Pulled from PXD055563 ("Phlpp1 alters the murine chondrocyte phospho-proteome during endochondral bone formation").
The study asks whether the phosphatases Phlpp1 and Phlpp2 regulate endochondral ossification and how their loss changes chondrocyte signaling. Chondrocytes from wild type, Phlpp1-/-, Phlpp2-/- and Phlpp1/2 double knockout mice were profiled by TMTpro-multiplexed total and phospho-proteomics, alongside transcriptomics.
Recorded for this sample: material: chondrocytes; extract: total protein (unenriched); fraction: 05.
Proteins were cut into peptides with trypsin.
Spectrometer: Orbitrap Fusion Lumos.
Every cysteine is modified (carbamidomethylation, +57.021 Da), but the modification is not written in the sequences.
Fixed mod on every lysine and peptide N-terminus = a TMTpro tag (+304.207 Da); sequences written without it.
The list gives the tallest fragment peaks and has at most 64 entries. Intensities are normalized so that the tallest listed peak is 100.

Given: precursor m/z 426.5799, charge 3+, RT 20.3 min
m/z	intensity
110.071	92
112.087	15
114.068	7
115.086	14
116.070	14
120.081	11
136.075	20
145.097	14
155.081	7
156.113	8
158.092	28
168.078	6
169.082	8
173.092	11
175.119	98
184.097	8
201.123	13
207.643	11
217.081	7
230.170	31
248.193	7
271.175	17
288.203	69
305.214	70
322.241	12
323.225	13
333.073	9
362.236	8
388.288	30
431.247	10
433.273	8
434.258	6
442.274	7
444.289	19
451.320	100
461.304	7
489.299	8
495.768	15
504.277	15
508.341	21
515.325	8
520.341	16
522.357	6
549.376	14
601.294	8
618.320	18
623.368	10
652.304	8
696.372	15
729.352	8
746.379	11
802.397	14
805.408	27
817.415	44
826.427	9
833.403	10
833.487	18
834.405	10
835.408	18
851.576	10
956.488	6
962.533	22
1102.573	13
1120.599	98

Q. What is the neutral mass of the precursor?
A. Subtract 1.00728 from the m/z and multiply the result by 3: 1276.718 Da.

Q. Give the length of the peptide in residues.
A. Residue count: 8.

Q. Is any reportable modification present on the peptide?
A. Modifications to report: none.

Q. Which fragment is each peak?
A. y1 at 175.119, intact tag at 305.214, y2 at 288.203, y7 at 817.415, y1-NH3 at 158.092, y5 at 618.320, y2-NH3 at 271.175, imm R-NH3 at 112.087, b6(2+) at 495.768, y4 at 504.277, y6 at 746.379, b5(2+) at 431.247, y5-NH3 at 601.294, y6-NH3 at 729.352, b2-NH3 at 515.325

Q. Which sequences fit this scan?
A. {"RAQNSELR": "confident, 99%"}

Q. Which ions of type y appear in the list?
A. y1, y2, y4, y5, y6 and y7.

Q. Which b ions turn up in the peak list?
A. b5 and b6.